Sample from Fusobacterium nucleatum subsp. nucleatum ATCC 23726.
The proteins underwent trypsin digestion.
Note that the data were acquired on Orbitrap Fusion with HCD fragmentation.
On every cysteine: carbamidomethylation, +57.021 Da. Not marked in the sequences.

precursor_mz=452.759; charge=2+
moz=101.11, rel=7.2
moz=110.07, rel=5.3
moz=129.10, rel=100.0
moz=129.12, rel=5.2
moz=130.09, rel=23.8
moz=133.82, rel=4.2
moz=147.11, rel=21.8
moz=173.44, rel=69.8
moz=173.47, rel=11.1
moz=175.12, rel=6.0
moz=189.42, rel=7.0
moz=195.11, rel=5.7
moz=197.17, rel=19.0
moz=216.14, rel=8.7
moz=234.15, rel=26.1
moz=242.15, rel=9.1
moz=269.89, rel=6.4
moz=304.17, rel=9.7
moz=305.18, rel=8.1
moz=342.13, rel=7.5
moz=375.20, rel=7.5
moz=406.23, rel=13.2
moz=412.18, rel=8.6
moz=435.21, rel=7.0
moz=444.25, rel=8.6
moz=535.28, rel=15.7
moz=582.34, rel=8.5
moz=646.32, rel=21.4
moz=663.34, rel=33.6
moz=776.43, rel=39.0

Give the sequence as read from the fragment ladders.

The precursor m/z of 452.759 at charge 2+ translates to a neutral mass of 903.503 Da.

Beginning at water plus a proton (19.018), read the y ions from the C-terminus:
y1 147.11: +128.09 = K
y2 234.15: +87.04 = S
y3 305.18: +71.03 = A
y4 406.23: +101.05 = T
y5 535.28: +129.05 = E
y6 663.34: +128.06 = Q
y7 776.43: +113.09 = L/I
End of the y ladder to MH+: 128.08 = K

Match = KLQETASK, mass (calc.) = 903.503 Da. The masses do not tell L from I, so that choice is not read from the ladders.

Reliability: 0.99
Interpreted peaks: a1 at 101.11; y1-H2O at 129.10; y1-NH3 at 130.09; y1 at 147.11; y2-H2O at 216.14; y2 at 234.15; y3 at 305.18; y4 at 406.23; parent-NH3^2 at 444.25; y5 at 535.28; b5-H2O at 582.34; y6-NH3 at 646.32; y6 at 663.34; y7 at 776.43